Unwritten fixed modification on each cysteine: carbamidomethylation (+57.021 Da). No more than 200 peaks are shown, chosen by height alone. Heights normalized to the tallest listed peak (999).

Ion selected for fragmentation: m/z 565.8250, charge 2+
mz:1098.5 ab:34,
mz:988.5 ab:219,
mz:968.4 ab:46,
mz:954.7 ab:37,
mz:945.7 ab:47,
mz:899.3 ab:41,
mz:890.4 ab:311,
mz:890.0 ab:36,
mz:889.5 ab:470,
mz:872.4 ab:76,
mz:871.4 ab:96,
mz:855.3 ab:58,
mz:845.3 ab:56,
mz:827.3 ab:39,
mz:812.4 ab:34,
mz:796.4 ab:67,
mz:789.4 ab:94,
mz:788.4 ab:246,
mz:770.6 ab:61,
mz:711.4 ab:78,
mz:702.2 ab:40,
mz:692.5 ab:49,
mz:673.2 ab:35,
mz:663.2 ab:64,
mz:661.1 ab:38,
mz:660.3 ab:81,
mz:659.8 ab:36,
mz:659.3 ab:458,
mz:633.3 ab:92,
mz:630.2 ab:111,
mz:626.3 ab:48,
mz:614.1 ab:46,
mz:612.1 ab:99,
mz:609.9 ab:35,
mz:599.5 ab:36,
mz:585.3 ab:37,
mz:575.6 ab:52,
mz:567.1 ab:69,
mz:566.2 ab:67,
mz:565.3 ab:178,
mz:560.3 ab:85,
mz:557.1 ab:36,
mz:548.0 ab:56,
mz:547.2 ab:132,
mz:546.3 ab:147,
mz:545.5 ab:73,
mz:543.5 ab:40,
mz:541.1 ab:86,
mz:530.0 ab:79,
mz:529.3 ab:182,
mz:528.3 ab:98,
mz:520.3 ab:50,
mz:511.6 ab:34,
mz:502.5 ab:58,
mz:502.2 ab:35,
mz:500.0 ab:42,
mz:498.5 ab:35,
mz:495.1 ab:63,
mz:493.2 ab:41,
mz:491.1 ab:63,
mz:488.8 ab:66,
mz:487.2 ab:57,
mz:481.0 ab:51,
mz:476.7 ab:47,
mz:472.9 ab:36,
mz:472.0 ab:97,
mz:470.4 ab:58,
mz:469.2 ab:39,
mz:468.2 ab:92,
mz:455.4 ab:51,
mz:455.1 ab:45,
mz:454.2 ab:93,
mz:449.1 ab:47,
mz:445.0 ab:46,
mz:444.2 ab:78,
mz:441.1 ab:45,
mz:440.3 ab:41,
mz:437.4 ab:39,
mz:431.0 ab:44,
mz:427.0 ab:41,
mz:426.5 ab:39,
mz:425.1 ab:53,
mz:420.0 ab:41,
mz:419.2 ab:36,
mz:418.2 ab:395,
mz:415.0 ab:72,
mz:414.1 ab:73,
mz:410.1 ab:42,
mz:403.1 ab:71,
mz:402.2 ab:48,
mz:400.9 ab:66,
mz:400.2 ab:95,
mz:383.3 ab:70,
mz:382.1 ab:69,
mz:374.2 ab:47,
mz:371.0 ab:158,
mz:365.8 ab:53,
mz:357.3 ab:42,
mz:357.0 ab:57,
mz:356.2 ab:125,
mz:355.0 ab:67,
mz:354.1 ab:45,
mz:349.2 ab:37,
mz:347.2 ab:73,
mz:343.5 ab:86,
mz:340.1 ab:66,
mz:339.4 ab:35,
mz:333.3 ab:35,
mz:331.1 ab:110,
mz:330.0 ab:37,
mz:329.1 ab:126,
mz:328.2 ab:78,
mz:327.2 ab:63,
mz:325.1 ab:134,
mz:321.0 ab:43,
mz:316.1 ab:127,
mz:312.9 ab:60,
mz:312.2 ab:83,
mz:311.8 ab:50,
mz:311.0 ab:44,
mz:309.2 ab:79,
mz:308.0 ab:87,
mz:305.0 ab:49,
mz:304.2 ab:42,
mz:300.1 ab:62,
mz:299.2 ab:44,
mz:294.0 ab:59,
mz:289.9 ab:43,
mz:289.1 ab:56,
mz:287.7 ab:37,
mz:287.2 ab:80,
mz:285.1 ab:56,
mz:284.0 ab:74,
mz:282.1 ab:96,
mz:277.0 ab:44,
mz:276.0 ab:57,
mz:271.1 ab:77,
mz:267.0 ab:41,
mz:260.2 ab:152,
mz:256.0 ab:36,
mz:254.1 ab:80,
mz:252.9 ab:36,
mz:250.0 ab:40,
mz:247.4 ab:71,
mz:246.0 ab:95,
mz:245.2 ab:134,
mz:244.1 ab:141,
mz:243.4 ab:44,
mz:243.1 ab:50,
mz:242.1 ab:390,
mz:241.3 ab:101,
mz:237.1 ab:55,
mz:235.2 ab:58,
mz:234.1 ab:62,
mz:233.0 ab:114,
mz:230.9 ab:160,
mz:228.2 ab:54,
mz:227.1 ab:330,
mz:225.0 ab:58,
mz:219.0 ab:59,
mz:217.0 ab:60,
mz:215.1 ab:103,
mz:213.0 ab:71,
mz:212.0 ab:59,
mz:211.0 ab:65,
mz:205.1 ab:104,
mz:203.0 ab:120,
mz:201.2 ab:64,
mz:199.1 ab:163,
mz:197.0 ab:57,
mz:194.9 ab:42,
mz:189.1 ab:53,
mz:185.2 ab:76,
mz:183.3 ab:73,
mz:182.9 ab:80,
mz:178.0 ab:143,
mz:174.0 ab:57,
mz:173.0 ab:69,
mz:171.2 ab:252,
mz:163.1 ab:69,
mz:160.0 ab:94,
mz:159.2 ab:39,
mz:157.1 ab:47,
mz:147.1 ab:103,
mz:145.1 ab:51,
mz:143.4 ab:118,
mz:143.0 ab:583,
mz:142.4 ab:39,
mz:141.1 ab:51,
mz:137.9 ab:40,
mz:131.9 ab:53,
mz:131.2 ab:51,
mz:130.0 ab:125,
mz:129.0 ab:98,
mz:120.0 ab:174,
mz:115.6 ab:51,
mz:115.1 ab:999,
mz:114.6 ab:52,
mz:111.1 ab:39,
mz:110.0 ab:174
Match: (+43.01)-VVTELQSALK (highly likely)
Mods: carbamylation on the N-terminus
Molecular formula: C49H87N13O17
Calculated mass: 1129.6343 Da
Bonds covered: 9 of 9
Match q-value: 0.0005
Precursor neutral mass: 1129.635 Da
Residues whose order the peaks leave open: none
Interpreted peaks: 115.1 is a1 | 143.0 is b1 | 889.5 is y8 | 659.3 is y6 | 418.2 is y4 | 242.1 is b2 | 788.4 is y7 | 988.5 is y9 | 529.3 is y5-NH3 | 260.2 is y2 | 546.3 is y5 | 325.1 is b3-H2O | 130.0 is y1-NH3 | 331.1 is y3 | 147.1 is y1 | 528.3 is y5-H2O | 129.0 is y1-H2O | 871.4 is b8 | 400.2 is y4-H2O | 789.4 is y7+i | 454.2 is b4-H2O | 444.2 is a4 | 585.3 is b5 | 419.2 is y4+i

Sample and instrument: Digestion of the proteins employed trypsin. The fragmentation method was HCD. Fragment masses are of low resolution, good to about 0.5 m/z.